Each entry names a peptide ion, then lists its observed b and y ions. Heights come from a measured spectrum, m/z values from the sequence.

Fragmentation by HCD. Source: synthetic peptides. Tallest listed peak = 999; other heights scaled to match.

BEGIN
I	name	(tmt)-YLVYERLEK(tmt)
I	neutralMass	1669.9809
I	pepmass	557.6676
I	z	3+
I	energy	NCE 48
mass/charge	Int.	ion
506.3176	999	b2
393.2336	909	b1
605.3860	549	b3
376.2757	470	y1
505.3183	390	y2
618.4024	220	y3
768.4493	110	b4
387.7554	100	y4^2
897.4919	60	b5
253.1628	40	y2^2
527.3002	40	b6^2
583.3425	40	y7^2
639.8846	40	y8^2
533.8083	20	y6^2
583.8422	20	b7^2
1066.6094	20	y6
452.2767	10	y5^2
END

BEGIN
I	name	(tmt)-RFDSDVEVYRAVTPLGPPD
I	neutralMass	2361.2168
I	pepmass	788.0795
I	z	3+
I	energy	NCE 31
mass/charge	Int.	ion
1018.0441	999	b16^2
328.1503	719	y3
231.0975	350	y2
989.5334	280	b15^2
385.1718	160	y4
884.4650	140	b13^2
425.7165	120	b5^2
324.6870	90	b3^2
648.3667	80	b3
850.4257	80	b5
833.9412	60	b12^2
595.3086	50	y6
539.7720	40	b7^2
748.8884	40	b10^2
784.4069	30	b11^2
932.9914	30	b14^2
1185.6262	30	y11
386.2713	20	b1
589.3062	20	b8^2
696.3563	20	y7
1066.5706	20	b17^2
1078.5366	20	b7
475.2507	10	b6^2
END

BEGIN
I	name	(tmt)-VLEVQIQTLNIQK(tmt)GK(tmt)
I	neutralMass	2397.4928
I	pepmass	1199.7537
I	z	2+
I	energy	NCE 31
mass/charge	Int.	ion
798.4922	999	b5
571.3653	955	b3
911.5764	955	b6
670.4337	888	b4
1487.9310	733	y9
918.6136	688	y4
1035.6379	677	y14^2
1145.7407	599	y6
1039.6349	588	b7
1359.8724	511	y8
790.5551	455	y3
329.2386	389	b1
1258.8247	377	y7
1729.0736	366	y11
442.3227	355	b2
433.2972	344	y2
983.6087	322	b13^2
1601.0150	311	y10
865.0405	300	y11^2
1140.6826	300	b8
376.2757	244	y1
914.5746	233	y12^2
1031.6978	233	y5
979.0959	222	y13^2
1253.7666	222	b9
1367.8096	189	b10
1480.8937	155	b11
1828.1421	155	y12
801.0112	111	y10^2
END

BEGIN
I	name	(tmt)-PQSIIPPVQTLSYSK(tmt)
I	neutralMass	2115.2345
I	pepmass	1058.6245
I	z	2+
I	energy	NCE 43
mass/charge	Int.	ion
542.3136	999	b3
455.2816	500	b2
655.3976	350	b4
376.2757	200	y1
768.4817	150	b5
463.3078	140	y2
713.4031	100	y4
626.3711	90	y3
826.4872	40	y5
927.5349	30	y6
1055.5934	20	y7
1251.7146	20	y9
1348.7673	20	y10
327.2230	10	b1
1154.6619	10	y8
END

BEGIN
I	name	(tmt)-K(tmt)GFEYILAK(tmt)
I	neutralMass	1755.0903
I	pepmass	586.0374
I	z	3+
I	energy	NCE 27
mass/charge	Int.	ion
598.8576	999	b6^2
655.3997	559	b7^2
560.3969	480	y3
542.3156	470	b5^2
447.3128	420	y2
460.7839	420	b4^2
376.2757	240	y1
690.9182	180	b8^2
673.4810	160	y4
836.5443	120	y5
396.2626	80	b3^2
294.2177	40	b1^2
1083.6239	30	b5
END

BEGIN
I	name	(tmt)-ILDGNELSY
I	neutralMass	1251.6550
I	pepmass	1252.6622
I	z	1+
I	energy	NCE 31
mass/charge	Int.	ion
571.3653	999	b3
871.4723	859	b6
984.5563	450	b7
343.2543	410	b1
742.4297	300	b5
456.3383	270	b2
1071.5884	230	b8
628.3867	130	b4
910.4153	20	y8
END

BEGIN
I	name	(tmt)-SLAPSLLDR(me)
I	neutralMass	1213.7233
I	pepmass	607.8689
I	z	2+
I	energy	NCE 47
mass/charge	Int.	ion
189.1346	999	y1
317.2022	529	b1
501.3234	450	b3
430.2863	390	b2
685.4082	180	b5
714.4145	60	y6
304.1616	50	y2
417.2456	30	y3
598.3762	30	b4
785.4516	30	y7
798.4922	30	b6
530.3297	20	y4
617.3617	20	y5
898.5356	20	y8
END

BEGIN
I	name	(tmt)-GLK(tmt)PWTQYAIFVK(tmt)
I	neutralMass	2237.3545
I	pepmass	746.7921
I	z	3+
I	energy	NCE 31
mass/charge	Int.	ion
752.4398	999	b9^2
716.9213	589	b8^2
808.9819	549	b10^2
635.3896	519	b7^2
622.4125	509	y3
376.2757	330	y1
735.4966	290	y4
806.5338	260	y5
882.5161	250	b11^2
475.3441	210	y2
379.2704	170	b3^2
571.3604	160	b6^2
969.5970	160	y6
520.8365	110	b5^2
757.5336	100	b3
932.0503	100	b12^2
1097.6556	90	y7
920.0503	40	y11^2
1481.8354	40	y10
400.2757	30	b2
1198.7034	30	y8
END

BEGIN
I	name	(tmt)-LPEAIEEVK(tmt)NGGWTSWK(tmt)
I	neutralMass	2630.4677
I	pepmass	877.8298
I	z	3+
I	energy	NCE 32
mass/charge	Int.	ion
343.2543	999	b1
1145.1177	739	y16^2
376.2757	170	y1
734.4448	120	b9^2
810.9667	120	y10^2
875.4880	100	y11^2
750.4348	90	y4
569.3496	80	b3
649.3871	80	y3
791.4662	80	b10^2
1164.6000	80	y8
562.3550	70	y2
761.4326	70	y9^2
940.0093	70	y12^2
1032.0699	70	y14^2
819.9770	60	b11^2
1011.5560	60	b7
848.4877	50	b12^2
941.5273	50	b13^2
996.5514	50	y13^2
1050.5570	50	y7
640.3867	40	b4
753.4708	40	b5
882.5134	40	b6
936.5141	30	y5
992.0512	30	b14^2
993.5355	30	y6
1110.6244	20	b8
END

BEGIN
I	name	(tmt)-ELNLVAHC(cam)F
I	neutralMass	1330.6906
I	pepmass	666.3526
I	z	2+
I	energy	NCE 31
mass/charge	Int.	ion
869.5294	999	b6
798.4922	569	b5
699.4238	410	b4
463.1758	220	y3
503.7978	210	b7^2
326.1169	180	y2
583.8131	160	b8^2
586.3398	160	b3
534.2130	90	y4
1006.5883	90	b7
359.2128	40	b1
472.2969	30	b2
633.2814	20	y5
END

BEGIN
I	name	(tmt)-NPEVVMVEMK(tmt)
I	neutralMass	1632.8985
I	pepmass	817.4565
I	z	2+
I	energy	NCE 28
mass/charge	Int.	ion
344.2131	999	b1
1290.7000	320	y9
376.2757	300	y1
507.3162	240	y2
866.4677	220	y5
669.3769	200	b4
768.4453	200	b5
570.3085	190	b3
636.3588	170	y3
965.5361	170	y6
735.4272	140	y4
899.4858	100	b6
1127.5968	90	b8
998.5542	80	b7
1064.6045	70	y7
645.8536	40	y9^2
1258.6373	40	b9
441.2659	20	b2
END

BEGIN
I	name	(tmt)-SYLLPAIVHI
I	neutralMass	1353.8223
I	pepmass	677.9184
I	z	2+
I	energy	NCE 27
mass/charge	Int.	ion
269.1608	999	y2
612.3711	839	b9^2
1086.6760	629	b8
706.4337	380	b4
987.6076	300	b7
368.2292	220	y3
874.5236	190	b6
649.4032	90	y6
593.3496	70	b3
481.3133	30	y4
317.2022	10	b1
480.2656	10	b2
762.4872	10	y7
END

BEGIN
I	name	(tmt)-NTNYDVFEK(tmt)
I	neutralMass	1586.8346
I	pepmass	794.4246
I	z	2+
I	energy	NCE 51
mass/charge	Int.	ion
344.2131	999	b1
837.3940	390	b5
445.2608	330	b2
559.3038	330	b3
376.2757	300	y1
505.3183	110	y2
515.2764	90	y6^2
722.3671	90	b4
652.3867	80	y3
751.4551	20	y4
END

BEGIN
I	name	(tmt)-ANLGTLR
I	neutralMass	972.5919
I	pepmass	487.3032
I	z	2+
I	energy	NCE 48
mass/charge	Int.	ion
415.2502	999	b2
175.1190	959	y1
585.3558	609	b4
301.2073	290	b1
528.3343	260	b3
686.4034	150	b5
288.2030	90	y2
559.3562	80	y5
446.2722	70	y4
389.2507	60	y3
673.3992	50	y6
END